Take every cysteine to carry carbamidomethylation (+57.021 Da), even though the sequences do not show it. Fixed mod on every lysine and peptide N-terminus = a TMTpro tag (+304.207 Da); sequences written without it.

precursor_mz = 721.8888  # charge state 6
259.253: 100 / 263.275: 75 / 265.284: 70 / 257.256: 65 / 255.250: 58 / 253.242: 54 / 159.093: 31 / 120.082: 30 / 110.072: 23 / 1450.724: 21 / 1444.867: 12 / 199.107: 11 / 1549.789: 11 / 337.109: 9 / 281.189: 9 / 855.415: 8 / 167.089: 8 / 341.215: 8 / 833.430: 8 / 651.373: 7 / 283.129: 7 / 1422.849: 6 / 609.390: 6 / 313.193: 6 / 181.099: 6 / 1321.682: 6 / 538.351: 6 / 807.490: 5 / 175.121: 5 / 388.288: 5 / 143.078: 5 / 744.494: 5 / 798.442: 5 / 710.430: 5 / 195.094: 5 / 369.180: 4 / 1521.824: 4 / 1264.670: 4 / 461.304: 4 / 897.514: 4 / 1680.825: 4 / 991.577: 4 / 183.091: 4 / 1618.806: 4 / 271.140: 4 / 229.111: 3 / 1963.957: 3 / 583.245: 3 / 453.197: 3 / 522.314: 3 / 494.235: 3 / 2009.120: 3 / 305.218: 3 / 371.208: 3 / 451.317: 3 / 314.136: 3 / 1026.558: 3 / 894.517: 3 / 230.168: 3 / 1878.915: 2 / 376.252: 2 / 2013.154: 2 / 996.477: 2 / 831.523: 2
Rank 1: AFQFVETHGEVCPANWTPESPTIKPSPTASK
Confidence: very strong
Elemental formula: C177[13C]21H304N42[15N]6O57S; Explained intensity: 25%; Cleavages seen: 18 of 30; Neutral mass: 4325.289 Da; Residues the ladder does not order: F2-Q3, T7-H8, P13-N15, W16-K24
Peak identities: immonium H (110.072) | immonium F (120.082) | immonium W (159.093) | internal PES (314.136) | b1 (376.252) | y1 (451.317) | y2 (538.351) | y3 (609.390) | b3 (651.373) | y4 (710.430) | internal PTIK (744.494) | b4 (798.442) | y5 (807.490) | b12^2+ (855.415) | y6 (894.517) | b5 (897.514) | y7 (991.577) | b15^2+ (996.477) | b6 (1026.558) | b8 (1264.670) | b9 (1321.682) | b10 (1450.724) | b11 (1549.789)

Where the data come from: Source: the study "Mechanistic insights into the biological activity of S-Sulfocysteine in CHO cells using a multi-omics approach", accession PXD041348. Species: Cricetulus griseus. Proteins were subjected to digestion with trypsin. MS used: timsTOF Pro.